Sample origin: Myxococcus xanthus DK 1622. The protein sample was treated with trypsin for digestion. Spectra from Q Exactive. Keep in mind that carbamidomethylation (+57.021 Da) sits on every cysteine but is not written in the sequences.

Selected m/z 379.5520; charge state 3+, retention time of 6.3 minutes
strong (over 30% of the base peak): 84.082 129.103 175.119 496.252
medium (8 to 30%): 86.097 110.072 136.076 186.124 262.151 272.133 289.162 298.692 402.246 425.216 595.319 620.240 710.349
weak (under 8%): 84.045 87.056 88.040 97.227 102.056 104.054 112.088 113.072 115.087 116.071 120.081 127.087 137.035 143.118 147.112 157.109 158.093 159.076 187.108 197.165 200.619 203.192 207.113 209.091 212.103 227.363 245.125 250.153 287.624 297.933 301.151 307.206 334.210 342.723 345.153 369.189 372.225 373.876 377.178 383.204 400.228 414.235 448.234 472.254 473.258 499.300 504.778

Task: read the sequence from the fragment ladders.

The precursor m/z of 379.5520 at charge 3+ translates to a neutral mass of 1135.634 Da.

Beginning at water plus a proton (19.018), read the y ions from the C-terminus:
y1 175.119: +156.101 = R
y2 262.151: +87.032 = S
y3 425.216: +163.065 = Y
y4 496.252: +71.036 = A
y5 595.319: +99.067 = V
y6 710.349: +115.030 = D
Interval from the last y ion to the full peptide (MH+): 426.29 = a gap (residues unknown)

From these steps alone: (426.29 Da)DVAYSR.

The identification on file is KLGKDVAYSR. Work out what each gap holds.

KLGK weighs 426.295, for the gap of 426.29.
The whole peptide comes to 1135.635 Da, against 1135.634 measured.

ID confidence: confident, 99%
Ion assignments:
175.119  y1
262.151  y2
425.216  y3
496.252  y4
595.319  y5
710.349  y6
448.234  y8^2
504.778  y9^2
157.109  y1-H2O
158.093  y1-NH3
245.125  y2-NH3
289.162  y5-H2O^2
473.258  b9-NH3^2
373.876  p-NH3^3
301.151  internal-GKD
414.235  internal-LGKD
84.082  immonium K-NH3
86.097  immonium L/I
88.040  immonium D
112.088  immonium R-NH3
136.076  immonium Y